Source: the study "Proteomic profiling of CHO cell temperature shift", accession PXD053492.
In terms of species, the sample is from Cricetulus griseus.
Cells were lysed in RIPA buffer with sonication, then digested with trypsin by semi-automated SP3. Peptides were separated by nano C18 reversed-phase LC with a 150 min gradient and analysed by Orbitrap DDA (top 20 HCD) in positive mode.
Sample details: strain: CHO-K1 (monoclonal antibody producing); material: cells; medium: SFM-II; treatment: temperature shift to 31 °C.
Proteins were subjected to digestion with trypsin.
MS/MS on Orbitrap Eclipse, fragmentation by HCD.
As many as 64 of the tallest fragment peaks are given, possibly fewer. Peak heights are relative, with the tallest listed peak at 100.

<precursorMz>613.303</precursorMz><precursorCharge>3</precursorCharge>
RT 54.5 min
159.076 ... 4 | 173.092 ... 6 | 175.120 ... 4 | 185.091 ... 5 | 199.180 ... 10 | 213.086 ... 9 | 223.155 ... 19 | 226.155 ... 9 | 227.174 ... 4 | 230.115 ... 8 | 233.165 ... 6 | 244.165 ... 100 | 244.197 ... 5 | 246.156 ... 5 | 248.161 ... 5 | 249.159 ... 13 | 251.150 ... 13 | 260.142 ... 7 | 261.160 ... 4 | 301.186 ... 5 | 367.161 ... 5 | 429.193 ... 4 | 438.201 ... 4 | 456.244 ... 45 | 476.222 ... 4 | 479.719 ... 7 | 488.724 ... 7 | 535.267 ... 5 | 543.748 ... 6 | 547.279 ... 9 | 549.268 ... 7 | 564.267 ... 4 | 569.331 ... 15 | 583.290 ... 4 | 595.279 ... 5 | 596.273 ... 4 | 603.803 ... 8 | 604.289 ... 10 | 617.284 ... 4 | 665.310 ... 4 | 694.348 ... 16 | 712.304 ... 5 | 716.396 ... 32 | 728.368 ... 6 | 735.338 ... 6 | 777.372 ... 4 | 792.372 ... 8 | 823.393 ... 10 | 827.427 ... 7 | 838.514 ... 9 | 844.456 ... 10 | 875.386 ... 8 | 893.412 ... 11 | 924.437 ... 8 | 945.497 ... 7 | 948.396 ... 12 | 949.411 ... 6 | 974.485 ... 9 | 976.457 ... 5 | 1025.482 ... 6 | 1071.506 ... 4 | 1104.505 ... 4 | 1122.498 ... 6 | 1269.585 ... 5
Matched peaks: 159.076 = int. GT; 173.092 = int. TA; 185.091 = int. PD-CO; 213.086 = int. PD; 226.155 = y(2)-H2O; 230.115 = int. TQ; 233.165 = int. FI-CO; 244.165 = y(2); 260.142 = b(2); 261.160 = int. FI; 438.201 = b(9)-H2O 2+; 456.244 = y(4); 476.222 = b(4); 488.724 = b(10)-H2O 2+; 569.331 = y(5); 716.396 = y(6); 735.338 = b(7); 827.427 = y(7)-NH3; 844.456 = y(7); 875.386 = b(9)-H2O; 893.412 = b(9); 945.497 = y(8); 976.457 = b(10)-H2O; 1104.505 = b(11)-H2O; 1122.498 = b(11); 1269.585 = b(12)
Best hit: MKSESTAGTTQFIPDPK (99%)
Chemical formula: C79H128N20O28S; Calculated mass: 1836.8928 Da; Backbone bonds with an ion: 9 of 16